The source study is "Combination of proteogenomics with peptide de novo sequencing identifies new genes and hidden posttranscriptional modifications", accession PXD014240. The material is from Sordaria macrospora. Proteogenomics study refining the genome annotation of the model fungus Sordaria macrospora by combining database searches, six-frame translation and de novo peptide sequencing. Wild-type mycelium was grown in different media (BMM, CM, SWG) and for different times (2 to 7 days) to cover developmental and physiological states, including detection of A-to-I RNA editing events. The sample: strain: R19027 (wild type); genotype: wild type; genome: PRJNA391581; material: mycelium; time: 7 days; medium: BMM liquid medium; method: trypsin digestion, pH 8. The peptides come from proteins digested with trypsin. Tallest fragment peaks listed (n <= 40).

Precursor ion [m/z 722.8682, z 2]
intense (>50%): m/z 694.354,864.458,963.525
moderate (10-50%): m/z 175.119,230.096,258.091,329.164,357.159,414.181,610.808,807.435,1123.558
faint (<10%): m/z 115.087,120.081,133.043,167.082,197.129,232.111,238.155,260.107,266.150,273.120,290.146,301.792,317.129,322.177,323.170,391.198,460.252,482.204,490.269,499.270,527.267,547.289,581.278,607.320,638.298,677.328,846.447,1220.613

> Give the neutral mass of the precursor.
It is 1443.722 Da, since (m/z − 1.00728) × 2 gives that value.

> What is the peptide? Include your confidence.
(pyro)-QIPC(cam)VGISFGIDR (very strong)

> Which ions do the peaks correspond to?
[(120.081, "imm F"), (133.043, "imm C(cam)"), (175.119, "y1"), (197.129, "a2"), (230.096, "int PC(cam)-CO"), (232.111, "int C(cam)V-CO"), (258.091, "int PC(cam)"), (260.107, "int C(cam)V"), (273.120, "y2-NH3"), (290.146, "y2"), (317.129, "int C(cam)VG"), (322.177, "b3"), (357.159, "int PC(cam)V"), (414.181, "int PC(cam)VG"), (460.252, "y4"), (482.204, "b4"), (527.267, "int PC(cam)VGI"), (581.278, "b5"), (607.320, "y5"), (610.808, "y11²⁺"), (638.298, "b6"), (677.328, "y6-NH3"), (694.354, "y6"), (807.435, "y7"), (846.447, "y8-H2O"), (864.458, "y8"), (963.525, "y9"), (1123.558, "y10"), (1220.613, "y11")]

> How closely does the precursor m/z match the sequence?
The calculated m/z is 722.8663, so the error is +2.6 ppm.

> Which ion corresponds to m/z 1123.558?
m/z 1123.558 corresponds to y10, i.e. the last 10 residues (CVGISFGIDR), charge 1+.

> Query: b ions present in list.
b3, b4, b5 and b6.